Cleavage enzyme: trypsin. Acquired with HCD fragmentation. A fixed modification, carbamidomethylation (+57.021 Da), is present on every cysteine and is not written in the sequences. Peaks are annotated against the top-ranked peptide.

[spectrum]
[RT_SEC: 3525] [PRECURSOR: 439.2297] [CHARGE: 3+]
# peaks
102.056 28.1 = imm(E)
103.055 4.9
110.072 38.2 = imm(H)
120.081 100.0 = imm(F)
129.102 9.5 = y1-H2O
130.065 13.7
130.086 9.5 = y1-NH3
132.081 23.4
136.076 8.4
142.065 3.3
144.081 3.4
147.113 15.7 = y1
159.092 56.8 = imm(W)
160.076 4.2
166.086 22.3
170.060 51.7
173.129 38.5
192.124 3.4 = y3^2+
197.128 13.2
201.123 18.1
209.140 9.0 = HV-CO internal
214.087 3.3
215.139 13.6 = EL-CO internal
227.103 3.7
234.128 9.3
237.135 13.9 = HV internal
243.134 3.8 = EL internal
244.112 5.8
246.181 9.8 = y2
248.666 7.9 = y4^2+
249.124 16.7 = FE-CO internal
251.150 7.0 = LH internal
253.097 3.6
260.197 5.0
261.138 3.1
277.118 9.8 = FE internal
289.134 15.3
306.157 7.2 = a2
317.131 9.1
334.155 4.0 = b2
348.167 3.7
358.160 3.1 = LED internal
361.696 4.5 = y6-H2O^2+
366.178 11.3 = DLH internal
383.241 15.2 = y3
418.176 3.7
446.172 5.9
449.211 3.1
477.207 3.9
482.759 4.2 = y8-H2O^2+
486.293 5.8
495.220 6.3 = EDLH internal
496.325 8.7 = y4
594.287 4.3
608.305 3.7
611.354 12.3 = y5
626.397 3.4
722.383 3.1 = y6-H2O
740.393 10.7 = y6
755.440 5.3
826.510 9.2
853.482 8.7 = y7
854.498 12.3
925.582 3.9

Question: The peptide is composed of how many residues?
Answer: Length: 10 residues.

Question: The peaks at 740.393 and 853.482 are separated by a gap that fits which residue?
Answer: A residue mass of 113.084, that of leucine or isoleucine (L/I), matches the observed gap of 113.089.

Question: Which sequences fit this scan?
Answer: WFELEDLHVK (99%)

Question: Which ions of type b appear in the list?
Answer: b2.

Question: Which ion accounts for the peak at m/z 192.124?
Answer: The peak at m/z 192.124 belongs to y3^2+, i.e. the last 3 residues (HVK), charge 2+.

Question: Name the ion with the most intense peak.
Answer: The annotation at m/z 120.081 is imm(F), which stands for the immonium ion of phenylalanine.